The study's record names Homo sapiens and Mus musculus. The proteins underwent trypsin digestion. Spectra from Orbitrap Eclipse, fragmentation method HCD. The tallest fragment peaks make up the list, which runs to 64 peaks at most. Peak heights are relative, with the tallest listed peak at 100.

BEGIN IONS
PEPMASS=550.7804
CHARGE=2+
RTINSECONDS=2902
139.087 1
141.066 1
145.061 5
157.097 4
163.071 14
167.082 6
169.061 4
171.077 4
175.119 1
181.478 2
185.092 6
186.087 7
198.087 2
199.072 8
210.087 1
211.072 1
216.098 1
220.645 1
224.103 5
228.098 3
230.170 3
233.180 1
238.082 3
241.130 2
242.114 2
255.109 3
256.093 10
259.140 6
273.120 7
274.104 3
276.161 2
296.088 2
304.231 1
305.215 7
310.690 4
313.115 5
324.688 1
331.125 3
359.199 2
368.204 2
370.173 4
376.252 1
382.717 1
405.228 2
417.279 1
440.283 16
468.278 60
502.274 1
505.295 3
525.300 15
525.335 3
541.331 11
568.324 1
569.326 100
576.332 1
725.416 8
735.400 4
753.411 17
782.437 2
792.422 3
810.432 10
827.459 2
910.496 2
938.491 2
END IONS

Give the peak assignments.
163.071 y2 | 468.278 b1 | 569.326 b2 | 753.411 b4 | 810.432 b5 | 938.491 b6 | 145.061 y2-H2O | 273.120 y3-H2O | 274.104 y3-NH3 | 331.125 y4-NH3 | 735.400 b4-H2O | 792.422 b5-H2O | 440.283 a1 | 541.331 a2 | 725.416 a4 | 782.437 a5 | 910.496 a6 | 157.097 internal-PS-CO | 167.082 internal-PS-H2O | 185.092 internal-PS | 186.087 internal-GQ | 198.087 internal-QS-H2O | 216.098 internal-QS | 224.103 internal-PSG-H2O | 242.114 internal-PSG | 370.173 internal-PSGQ | 305.215 cleaved tag

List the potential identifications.
* (+304.21)-YTPSGQSG [high]

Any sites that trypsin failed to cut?
No, none.

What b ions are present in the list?
b1, b2, b4, b5 and b6.